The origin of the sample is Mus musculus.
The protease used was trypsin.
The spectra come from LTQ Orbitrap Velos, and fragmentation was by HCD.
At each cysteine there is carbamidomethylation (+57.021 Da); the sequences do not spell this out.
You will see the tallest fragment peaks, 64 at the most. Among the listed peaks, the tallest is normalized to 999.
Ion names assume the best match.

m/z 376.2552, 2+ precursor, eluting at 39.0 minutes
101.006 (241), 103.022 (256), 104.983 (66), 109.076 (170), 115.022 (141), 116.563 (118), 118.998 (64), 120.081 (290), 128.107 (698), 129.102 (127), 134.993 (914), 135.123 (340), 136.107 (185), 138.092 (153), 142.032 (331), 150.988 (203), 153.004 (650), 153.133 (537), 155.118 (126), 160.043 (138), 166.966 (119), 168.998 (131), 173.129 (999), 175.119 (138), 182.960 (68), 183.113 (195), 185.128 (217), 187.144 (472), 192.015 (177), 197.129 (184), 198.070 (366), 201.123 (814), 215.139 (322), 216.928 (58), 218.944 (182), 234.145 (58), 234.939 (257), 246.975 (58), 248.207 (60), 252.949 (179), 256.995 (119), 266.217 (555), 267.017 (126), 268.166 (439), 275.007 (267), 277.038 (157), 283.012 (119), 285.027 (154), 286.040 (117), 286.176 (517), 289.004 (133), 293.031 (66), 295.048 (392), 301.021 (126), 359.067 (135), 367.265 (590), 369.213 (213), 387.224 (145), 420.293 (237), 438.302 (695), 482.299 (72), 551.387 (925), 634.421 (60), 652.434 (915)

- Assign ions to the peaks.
  y1 at 153.133, y2 at 266.217, y3 at 367.265, y4 at 438.302, y5 at 551.387, y6 at 652.434, b2 at 201.123, y1-H2O at 135.123, y1-NH3 at 136.107, y2-H2O at 248.207, y4-H2O at 420.293, y6-H2O at 634.421, b2-H2O at 183.113, a2 at 173.129, int(TLA-H2O) at 268.166, int(TLA) at 286.176, int(TLAT) at 387.224

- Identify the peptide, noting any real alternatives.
  VTLATLK(+6.02)
Certainty: very high

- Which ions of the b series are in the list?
  b2.

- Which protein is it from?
  Nucleophosmin (Npm1, Q61937), residues 74 to 80.